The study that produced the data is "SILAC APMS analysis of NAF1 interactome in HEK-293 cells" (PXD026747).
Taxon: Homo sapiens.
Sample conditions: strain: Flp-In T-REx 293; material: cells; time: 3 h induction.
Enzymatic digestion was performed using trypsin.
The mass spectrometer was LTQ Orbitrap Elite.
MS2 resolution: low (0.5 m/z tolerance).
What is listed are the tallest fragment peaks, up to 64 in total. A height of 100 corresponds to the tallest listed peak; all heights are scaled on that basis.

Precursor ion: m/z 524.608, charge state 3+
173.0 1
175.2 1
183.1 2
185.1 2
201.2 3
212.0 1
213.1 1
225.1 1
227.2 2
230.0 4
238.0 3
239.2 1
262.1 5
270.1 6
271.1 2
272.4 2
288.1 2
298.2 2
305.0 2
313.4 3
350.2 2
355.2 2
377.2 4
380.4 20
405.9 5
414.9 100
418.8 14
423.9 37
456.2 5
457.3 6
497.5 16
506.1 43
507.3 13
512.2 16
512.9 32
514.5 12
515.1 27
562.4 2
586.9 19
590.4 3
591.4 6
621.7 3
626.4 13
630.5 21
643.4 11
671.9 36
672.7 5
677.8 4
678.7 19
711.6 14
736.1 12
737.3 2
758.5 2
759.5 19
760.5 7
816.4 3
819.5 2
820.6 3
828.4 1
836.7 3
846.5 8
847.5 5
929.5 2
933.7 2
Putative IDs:
1. DNGIR(+6)PSSLEQM(ox)AK(+4): 0.99
Bond coverage: 7 of 13
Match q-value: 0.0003
Protein's organism: Homo sapiens
Annotated peaks: b2 at 230.0, b3-17 at 270.1, y8^2+ at 457.3, y9^2+ at 506.1, b5 at 562.4, y10^2+ at 586.9, y5 at 626.4, y11^2+ at 643.4, y12^2+ at 671.9, b13^2+ at 711.6, b8-17 at 816.4